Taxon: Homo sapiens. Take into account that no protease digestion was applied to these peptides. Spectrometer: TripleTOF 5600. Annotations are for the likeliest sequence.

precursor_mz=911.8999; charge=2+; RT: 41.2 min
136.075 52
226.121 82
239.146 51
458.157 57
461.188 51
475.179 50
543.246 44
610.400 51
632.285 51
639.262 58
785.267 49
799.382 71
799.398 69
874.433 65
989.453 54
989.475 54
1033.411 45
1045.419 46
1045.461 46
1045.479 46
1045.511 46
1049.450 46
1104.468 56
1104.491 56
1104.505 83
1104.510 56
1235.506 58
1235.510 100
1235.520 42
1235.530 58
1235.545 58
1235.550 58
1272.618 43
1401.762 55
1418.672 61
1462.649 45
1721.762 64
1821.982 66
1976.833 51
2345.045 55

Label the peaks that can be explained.
mz,ion
874.433,y8
458.157,b5-NH3
1104.491,y10
989.453,y9
632.285,y6
475.179,b5
1045.419,b10-NH3
1462.649,y13
1235.520,y11

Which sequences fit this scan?
GSTDNLMDDIERAVDDG
Certainty: 99%
Other contenders: n/a

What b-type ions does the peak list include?
b5.